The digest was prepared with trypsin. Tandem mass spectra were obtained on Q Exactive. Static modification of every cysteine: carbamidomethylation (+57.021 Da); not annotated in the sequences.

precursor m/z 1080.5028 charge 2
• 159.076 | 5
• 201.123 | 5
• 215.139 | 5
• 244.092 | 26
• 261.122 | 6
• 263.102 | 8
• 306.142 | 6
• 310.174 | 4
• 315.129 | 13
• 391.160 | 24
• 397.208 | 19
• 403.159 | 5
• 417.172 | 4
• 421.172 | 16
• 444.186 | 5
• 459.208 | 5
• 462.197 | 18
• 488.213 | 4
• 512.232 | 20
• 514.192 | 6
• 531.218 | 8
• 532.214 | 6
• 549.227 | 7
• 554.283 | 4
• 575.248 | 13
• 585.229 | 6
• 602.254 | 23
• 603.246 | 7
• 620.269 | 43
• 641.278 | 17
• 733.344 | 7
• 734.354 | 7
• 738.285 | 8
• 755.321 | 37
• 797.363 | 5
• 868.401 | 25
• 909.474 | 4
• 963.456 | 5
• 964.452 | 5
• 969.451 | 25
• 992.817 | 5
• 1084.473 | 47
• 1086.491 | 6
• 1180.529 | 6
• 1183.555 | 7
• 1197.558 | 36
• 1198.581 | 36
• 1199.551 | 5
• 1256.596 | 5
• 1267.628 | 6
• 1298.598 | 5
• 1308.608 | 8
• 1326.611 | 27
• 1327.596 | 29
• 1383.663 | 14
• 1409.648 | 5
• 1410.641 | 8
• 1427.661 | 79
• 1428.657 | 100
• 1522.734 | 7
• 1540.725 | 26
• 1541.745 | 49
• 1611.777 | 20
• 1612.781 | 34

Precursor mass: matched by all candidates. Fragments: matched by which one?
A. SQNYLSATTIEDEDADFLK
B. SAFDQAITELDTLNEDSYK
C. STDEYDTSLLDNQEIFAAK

The answer is B. Matches (b and y ions) = 1 for A, 20 for B and 0 for C.

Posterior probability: 0.99
Labelled peaks:
mz,ion
310.174,y_2
397.208,y_3
512.232,y_4
641.278,y_5
755.321,y_6
868.401,y_7
969.451,y_8
1084.473,y_9
1197.558,y_10
1326.611,y_11
1427.661,y_12
1540.725,y_13
1611.777,y_14
159.076,b_2
306.142,b_3
421.172,b_4
549.227,b_5
620.269,b_6
733.344,b_7
963.456,b_9
738.285,y_6-NH3
1180.529,y_10-NH3
1308.608,y_11-H2O
1409.648,y_12-H2O
1410.641,y_12-NH3
1522.734,y_13-H2O
403.159,b_4-H2O
531.218,b_5-H2O
532.214,b_5-NH3
602.254,b_6-H2O
603.246,b_6-NH3
215.139,int. IT
244.092,int. DQ
263.102,int. FD
315.129,int. DQA
391.160,int. FDQ
459.208,int. TELD
462.197,int. AFDQ
964.452,b_9 13C
1428.657,y_12 13C
1612.781,y_14 13C